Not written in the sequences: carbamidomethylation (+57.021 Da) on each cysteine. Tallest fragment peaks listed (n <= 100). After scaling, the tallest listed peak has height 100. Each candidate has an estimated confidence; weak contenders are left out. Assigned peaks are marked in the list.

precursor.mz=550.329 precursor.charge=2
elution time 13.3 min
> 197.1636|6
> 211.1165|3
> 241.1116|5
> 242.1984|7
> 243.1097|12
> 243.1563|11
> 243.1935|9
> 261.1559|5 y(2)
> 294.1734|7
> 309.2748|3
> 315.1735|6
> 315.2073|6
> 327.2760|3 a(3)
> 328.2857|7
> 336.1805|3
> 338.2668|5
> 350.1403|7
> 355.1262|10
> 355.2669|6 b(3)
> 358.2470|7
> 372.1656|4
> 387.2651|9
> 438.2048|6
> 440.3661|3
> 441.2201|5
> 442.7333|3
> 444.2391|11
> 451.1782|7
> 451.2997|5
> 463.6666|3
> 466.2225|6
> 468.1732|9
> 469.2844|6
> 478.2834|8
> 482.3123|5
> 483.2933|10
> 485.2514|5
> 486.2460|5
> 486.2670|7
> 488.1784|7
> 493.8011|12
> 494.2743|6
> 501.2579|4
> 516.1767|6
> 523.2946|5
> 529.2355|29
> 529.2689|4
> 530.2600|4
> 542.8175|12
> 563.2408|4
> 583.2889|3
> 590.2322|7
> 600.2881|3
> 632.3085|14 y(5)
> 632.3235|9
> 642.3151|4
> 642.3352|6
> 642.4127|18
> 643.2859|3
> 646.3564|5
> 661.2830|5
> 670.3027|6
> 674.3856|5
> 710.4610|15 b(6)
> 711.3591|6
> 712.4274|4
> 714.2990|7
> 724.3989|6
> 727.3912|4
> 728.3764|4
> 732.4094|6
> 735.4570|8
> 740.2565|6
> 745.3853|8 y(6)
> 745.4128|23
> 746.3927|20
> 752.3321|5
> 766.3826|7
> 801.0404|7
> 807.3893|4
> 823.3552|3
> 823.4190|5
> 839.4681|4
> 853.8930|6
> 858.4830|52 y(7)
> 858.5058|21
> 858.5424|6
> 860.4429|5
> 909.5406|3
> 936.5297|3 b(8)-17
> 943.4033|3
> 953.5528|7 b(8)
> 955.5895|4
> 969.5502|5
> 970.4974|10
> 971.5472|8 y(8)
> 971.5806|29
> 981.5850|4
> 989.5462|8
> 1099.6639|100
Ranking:
* KIILNQENK: good
Intensity explained: 14%; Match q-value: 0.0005; Measured neutral mass: 1098.643 Da; Residues whose order the peaks leave open: N5-Q6

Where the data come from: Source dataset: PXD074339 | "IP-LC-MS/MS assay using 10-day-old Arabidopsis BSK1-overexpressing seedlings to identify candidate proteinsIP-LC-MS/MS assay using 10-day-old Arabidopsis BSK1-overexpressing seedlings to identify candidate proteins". The sample is from Arabidopsis thaliana. Experimental condition: material: seedlings; time: 10 days; extract: anti-GFP immunoprecipitation. Digestion: trypsin. Fragmentation by CID; spectra measured on timsTOF Pro.